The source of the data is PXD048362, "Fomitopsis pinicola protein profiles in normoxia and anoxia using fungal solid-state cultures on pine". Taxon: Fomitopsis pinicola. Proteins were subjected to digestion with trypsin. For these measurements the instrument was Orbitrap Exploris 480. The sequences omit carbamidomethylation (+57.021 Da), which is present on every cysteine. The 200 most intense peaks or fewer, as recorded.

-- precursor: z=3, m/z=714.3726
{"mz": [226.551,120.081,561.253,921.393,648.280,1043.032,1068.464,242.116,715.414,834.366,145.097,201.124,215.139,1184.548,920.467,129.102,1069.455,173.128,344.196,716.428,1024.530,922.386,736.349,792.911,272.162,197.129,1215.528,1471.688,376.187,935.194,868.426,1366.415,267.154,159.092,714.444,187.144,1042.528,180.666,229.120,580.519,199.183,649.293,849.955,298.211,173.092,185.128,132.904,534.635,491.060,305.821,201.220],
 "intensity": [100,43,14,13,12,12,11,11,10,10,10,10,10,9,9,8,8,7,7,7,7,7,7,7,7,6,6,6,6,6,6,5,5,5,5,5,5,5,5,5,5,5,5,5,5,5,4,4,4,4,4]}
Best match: ATSLALISTVCNTFWSNKK
Est. probability: 90%
Calculated mass: 2140.0987 Da; Error: -1.3 ppm; Share of listed intensity explained: 26%; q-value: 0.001; From protein: XPG-I domain-containing protein (FOMPIDRAFT_1059005, S8FXY2); Protein positions: 403-421; Observed mass: 2140.096 Da; Stretches of unproven order: A1-T2, S3-L6, S8-V10, N12-K19
Annotated peaks: Imm-F = 120.081, y(1)-H2O = 129.102, a(2) = 145.097, Imm-W = 159.092, b(2) = 173.092, b(3)-H2O = 242.116, int(SLA) = 272.162, int(LAL) = 298.211, y(12)^2 = 736.349, y(13)^2 = 792.911, y(8) = 1024.530, y(9) = 1184.548, y(12) = 1471.688